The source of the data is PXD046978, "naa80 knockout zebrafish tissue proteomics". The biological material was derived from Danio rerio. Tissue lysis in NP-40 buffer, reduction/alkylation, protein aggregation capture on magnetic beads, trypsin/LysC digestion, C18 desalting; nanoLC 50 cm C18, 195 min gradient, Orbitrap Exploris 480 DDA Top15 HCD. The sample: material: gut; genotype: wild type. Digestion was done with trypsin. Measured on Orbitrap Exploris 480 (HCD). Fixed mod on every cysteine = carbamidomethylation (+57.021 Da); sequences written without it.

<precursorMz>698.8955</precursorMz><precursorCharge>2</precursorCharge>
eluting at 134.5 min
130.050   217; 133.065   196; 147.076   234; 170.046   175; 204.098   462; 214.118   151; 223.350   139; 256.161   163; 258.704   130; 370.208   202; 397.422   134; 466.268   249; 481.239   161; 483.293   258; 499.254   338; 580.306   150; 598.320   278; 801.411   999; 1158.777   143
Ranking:
1. GVVNILPGSGSLVGQ | probable, 90%
Modified residues: none
Chemical formula: C61H105N17O20
Calculated monoisotopic mass: 1395.7722 Da
Mass error: +3.1 ppm
Bond coverage: 5 of 14
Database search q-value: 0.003
Protein: 10-formyltetrahydrofolate dehydrogenase (aldh1l1, E3NZ06)
Protein positions: 622-636
Specificity: one end was not made by the enzyme
Order taken from the database: G1-N4, P7-V13
Peaks accounted for: y_1-NH3 (130.050) | y_1 (147.076) | y_2 (204.098) | internal VN (214.118) | b_4 (370.208) | b_5-NH3 (466.268) | b_5 (483.293) | internal PGSGSL (499.254) | y_9 (801.411)